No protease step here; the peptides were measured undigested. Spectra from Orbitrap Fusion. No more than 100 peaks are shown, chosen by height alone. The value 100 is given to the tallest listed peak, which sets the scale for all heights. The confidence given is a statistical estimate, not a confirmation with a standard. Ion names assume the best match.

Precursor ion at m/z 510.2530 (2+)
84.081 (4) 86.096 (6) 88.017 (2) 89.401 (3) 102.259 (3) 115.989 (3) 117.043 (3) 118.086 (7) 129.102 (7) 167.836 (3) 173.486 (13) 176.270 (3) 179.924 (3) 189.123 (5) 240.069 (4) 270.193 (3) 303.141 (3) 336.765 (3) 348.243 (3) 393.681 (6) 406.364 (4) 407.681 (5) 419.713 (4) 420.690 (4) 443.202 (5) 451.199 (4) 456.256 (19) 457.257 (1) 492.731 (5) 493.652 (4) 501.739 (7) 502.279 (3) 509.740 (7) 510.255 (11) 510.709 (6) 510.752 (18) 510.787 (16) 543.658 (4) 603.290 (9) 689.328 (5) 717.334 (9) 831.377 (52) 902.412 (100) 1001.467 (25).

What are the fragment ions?
118.09 = y1 +V | 189.12 = y2 +A | 270.19 = b2 +RL | 456.26 = b4 +GE | 603.29 = b5 +M(+15.99) | 717.33 = b6 +N | 831.38 = b7 +N | 902.41 = b8 +A | 407.68 = b7-NH3(2+) | 443.20 = b8-NH3(2+) | 501.74 = parent-NH3(2+) | 86.10 = immonium L/I | 457.26 = b4 13C

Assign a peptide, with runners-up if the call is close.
{"RLGEM(+15.99)NNAV": 0.99}

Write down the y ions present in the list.
y1 and y2.

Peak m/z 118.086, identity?
Ion: y1. m/z: 118.086. Corresponds to the last residue (V), charge 1+.